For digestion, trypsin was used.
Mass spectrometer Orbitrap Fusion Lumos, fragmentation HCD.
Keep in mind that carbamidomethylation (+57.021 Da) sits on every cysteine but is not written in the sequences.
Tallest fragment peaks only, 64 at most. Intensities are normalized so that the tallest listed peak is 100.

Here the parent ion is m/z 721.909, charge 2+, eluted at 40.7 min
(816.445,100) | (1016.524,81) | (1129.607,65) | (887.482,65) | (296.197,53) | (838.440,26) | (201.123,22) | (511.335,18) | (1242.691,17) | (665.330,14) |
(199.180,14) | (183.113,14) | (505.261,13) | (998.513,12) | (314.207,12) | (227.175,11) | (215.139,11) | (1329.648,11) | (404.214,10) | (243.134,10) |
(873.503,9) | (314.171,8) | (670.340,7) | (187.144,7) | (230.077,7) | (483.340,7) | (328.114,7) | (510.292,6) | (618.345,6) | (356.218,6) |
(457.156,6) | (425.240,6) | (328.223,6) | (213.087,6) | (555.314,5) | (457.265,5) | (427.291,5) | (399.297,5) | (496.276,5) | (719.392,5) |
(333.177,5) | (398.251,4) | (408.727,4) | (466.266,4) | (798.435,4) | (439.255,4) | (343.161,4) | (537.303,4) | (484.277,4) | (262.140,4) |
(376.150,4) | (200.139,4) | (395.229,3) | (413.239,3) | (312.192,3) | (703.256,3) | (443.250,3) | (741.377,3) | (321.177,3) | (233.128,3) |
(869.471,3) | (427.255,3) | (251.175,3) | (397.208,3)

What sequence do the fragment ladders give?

For the precursor at m/z 721.909 in charge state 2+, the neutral mass is 1441.803 Da.

y series, read from the C-terminus, starting from water plus a proton (19.018):
y2 262.140: +243.122 = a gap that fits D + K, or R + S (order open)
y3 333.177: +71.037 = A
y4 404.214: +71.037 = A
y5 505.261: +101.047 = T
y6 618.345: +113.084 = L/I
y7 719.392: +101.047 = T
y8 816.445: +97.053 = P
y9 887.482: +71.037 = A
y10 1016.524: +129.042 = E
y11 1129.607: +113.083 = L/I
y12 1242.691: +113.084 = L/I
Last y -> MH+ (whole peptide): 200.12 = a gap that fits L/I + S, or T + V (order open)

b series, N-terminal end first, starting from the mass of a proton (1.007):
b2 201.123: +200.116 = a gap that fits L/I + S, or T + V (order open)
b3 314.207: +113.084 = L/I
b4 427.291: +113.084 = L/I

From these steps alone: <200.116>LLEAPTLTAA<243.122>. Read L as L or I.

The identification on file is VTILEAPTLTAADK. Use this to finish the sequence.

The gap of 200.116 is VT, calculated 200.116.
The gap of 243.122 is DK, calculated 243.122.
Its calculated mass is 1441.803 Da, and the precursor gives 1441.803.

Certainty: confident, 99%
Ions assigned: 262.140 y2, 333.177 y3, 404.214 y4, 505.261 y5, 618.345 y6, 719.392 y7, 816.445 y8, 408.727 y8^2+, 887.482 y9, 1016.524 y10, 1129.607 y11, 1242.691 y12, 201.123 b2, 314.207 b3, 427.291 b4, 798.435 y8-18, 869.471 y9-18, 998.513 y10-18, 183.113 b2-18, 296.197 b3-18, 399.297 a4, 187.144 internal TI-28, 199.180 internal IL-28, 215.139 internal TI, 227.175 internal IL, 243.134 internal LE, 312.192 internal PTL, 314.171 internal LEA, 328.223 internal TIL, 356.218 internal ILE, 413.239 internal PTLT, 427.255 internal ILEA, 457.265 internal TILE, 484.277 internal PTLTA, 555.314 internal PTLTAA